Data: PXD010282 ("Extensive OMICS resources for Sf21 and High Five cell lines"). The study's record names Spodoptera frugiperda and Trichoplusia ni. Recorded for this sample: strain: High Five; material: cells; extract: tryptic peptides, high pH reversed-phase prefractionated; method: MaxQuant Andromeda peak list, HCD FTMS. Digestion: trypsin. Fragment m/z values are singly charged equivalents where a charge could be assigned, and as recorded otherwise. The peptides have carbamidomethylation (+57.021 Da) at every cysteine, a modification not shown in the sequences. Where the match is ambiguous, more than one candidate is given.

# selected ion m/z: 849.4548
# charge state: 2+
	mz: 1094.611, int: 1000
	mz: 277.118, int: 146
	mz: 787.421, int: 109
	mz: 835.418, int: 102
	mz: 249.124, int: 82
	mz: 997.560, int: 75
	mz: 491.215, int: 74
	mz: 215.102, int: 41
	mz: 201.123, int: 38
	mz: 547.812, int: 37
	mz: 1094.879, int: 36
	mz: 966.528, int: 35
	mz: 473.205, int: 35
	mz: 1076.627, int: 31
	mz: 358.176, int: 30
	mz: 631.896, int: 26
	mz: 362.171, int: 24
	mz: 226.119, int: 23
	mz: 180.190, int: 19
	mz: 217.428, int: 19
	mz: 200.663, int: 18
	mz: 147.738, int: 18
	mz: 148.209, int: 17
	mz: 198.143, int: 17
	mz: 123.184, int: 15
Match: EFVDIPPLPDLSDLK
Confidence: very likely, 90%
Other possibilities: none close
Modified residues: none
Chemical formula: C79H124N16O25
Precursor mass error: +1.6 ppm
Intensity explained: 82%
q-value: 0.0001
Organism: Trichoplusia ni
Measured neutral mass: 1696.895 Da
Peaks accounted for:
201.123	LS internal
215.102	VD internal
249.124	a2
277.118	b2
358.176	b3-H2O
362.171	FVD internal
473.205	b4-H2O
491.215	b4
547.812	y10++
787.421	y7
997.560	y9
1094.611	y10